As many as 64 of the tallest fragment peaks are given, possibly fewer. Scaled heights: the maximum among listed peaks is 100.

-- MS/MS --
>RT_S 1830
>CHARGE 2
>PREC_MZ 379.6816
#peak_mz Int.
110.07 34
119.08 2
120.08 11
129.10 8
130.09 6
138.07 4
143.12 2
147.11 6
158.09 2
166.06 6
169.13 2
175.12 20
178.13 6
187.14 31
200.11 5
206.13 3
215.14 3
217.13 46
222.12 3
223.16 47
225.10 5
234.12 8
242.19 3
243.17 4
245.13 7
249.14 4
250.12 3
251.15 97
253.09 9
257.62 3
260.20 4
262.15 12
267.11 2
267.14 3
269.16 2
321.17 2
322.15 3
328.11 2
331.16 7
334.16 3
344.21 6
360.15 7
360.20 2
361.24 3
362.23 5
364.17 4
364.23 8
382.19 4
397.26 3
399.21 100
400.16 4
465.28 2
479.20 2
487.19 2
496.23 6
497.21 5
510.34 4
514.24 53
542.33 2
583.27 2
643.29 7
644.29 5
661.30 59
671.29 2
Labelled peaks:
ion	m/z
y1 +R	175.12
y2 +S	262.15
y3 +H	399.21
y4 +D	514.24
y4^2+	257.62
y5 +F	661.30
y5^2+	331.16
b2 +PF	245.13
b3 +D	360.15
b4 +H	497.21
y1-NH3	158.09
y4-H2O	496.23
y5-H2O	643.29
y5-H2O^2+	322.15
b4-H2O	479.20
a2	217.13
int HS	225.10
int DH	253.09
int FDH	400.16
int FDHS	487.19
imm H	110.07
imm F	120.08
Best hit: PFDHSR, probability 98%
Modifications: none
Calculated monoisotopic mass: 757.3507 Da
Bonds covered: 5 of 5
Neutral mass: 757.349 Da
Order taken from the database: none

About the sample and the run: The sample was sourced from Homo sapiens. Precursors were fragmented using HCD.